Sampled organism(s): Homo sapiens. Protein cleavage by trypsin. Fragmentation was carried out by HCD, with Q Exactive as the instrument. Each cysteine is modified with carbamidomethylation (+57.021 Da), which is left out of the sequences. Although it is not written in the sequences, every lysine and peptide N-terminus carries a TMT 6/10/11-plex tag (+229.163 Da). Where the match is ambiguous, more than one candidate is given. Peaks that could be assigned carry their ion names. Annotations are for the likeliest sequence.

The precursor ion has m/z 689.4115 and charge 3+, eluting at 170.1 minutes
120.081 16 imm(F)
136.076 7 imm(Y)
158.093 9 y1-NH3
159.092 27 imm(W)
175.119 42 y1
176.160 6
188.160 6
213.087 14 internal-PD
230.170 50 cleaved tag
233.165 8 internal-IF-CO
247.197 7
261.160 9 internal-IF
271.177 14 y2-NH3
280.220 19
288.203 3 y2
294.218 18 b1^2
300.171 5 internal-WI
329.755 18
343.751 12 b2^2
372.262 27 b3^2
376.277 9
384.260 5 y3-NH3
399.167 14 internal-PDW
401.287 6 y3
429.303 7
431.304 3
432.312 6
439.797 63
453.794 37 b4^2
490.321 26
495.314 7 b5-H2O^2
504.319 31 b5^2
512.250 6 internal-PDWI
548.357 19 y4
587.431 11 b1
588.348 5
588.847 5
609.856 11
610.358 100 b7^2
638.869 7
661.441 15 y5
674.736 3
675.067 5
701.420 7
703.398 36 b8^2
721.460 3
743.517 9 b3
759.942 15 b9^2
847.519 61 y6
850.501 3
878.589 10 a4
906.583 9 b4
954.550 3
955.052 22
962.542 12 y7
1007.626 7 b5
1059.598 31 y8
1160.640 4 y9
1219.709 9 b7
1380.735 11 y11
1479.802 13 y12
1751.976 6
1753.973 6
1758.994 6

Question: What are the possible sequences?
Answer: KVGYTPDWIFLLR
Reliability: 0.99

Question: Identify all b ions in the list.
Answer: b1, b2, b3, b4, b5, b7, b8 and b9.

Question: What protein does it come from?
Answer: Clathrin heavy chain 2 (CLTCL1, P53675), residues 507 to 519; it is shared, with other genes numbering 1.

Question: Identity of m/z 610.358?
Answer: The ion b7^2 accounts for m/z 610.358: the first 7 residues (KVGYTPD), charge 2+.